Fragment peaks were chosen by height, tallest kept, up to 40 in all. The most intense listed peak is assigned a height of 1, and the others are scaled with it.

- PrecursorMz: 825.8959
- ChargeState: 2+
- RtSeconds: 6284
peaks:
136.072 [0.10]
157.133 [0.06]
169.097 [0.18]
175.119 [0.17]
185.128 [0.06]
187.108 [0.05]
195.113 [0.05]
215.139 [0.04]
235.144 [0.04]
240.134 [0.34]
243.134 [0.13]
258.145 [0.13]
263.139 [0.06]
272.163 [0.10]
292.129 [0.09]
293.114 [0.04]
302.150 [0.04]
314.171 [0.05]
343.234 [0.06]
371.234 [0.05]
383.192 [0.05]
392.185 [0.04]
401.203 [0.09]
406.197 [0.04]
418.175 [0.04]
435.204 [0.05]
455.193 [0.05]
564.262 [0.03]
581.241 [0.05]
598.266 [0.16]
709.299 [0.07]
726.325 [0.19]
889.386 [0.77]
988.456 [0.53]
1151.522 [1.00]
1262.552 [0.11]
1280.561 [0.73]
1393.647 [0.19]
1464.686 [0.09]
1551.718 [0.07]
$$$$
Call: VSALEYVYQYMER
Chance of being right: 0.99
Other contenders: none
Formula: C75H111N17O23S | Intensity explained: 96% | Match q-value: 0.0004 | Termini: one end was not made by the enzyme | Residues whose order the peaks leave open: M11-E12
Peaks accounted for:
internal AL-CO: 157.133
b_2-H2O: 169.097
y_1: 175.119
internal AL: 185.128
b_2: 187.108
internal LE-CO: 215.139
internal YV-CO: 235.144
b_3-H2O: 240.134
internal LE: 243.134
b_3: 258.145
internal YV: 263.139
internal SAL: 272.163
internal YQ: 292.129
internal EY: 293.114
internal ALE: 314.171
a_4: 343.234
b_4: 371.234
internal EYV: 392.185
internal SALE: 401.203
internal LEY: 406.197
y_3-NH3: 418.175
y_3: 435.204
internal YQY: 455.193
y_4-NH3: 581.241
y_4: 598.266
y_5-NH3: 709.299
y_5: 726.325
y_6: 889.386
y_7: 988.456
y_8: 1151.522
y_9-H2O: 1262.552
y_9: 1280.561
y_10: 1393.647
y_11: 1464.686
y_12: 1551.718

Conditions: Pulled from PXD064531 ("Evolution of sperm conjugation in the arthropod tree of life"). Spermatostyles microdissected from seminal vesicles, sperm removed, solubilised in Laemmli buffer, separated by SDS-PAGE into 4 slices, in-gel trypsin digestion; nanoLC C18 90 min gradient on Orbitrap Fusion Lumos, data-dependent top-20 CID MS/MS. The sample: organism: Cuerna striata; material: spermatostyles (pooled from several males); extract: SDS-PAGE gel slice, in-gel tryptic digest; fraction: gel slice 2. The peptides result from digestion with trypsin. Which instrument? Orbitrap Fusion Lumos.